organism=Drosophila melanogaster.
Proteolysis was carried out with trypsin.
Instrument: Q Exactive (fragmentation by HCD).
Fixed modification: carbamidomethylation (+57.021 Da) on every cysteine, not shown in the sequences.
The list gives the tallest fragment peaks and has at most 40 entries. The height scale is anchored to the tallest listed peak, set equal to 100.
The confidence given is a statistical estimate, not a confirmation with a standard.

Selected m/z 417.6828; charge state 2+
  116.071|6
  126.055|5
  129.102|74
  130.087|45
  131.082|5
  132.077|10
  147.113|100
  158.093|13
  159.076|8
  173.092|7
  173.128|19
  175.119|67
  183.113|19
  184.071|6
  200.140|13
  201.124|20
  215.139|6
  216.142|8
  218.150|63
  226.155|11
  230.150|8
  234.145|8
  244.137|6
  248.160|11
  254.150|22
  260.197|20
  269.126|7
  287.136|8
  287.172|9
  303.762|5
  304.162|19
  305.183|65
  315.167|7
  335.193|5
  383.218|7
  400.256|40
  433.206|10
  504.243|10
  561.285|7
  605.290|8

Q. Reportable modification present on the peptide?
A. No reportable modification.

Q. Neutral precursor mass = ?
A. Computed: 833.351 Da. Method: (m/z − 1.00728) × 2.

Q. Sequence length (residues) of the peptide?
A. 7 amino acid residues.

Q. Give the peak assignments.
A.
m/z 175.119: y(1) +R
m/z 304.162: y(2) +E
m/z 433.206: y(3) +E
m/z 504.243: y(4) +A
m/z 605.290: y(5) +T
m/z 158.093: y(1)-17
m/z 287.136: y(2)-17

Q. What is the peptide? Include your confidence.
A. NDTAEER
Probability: 99%
Runners-up: none in contention

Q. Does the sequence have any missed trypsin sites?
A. Zero missed sites.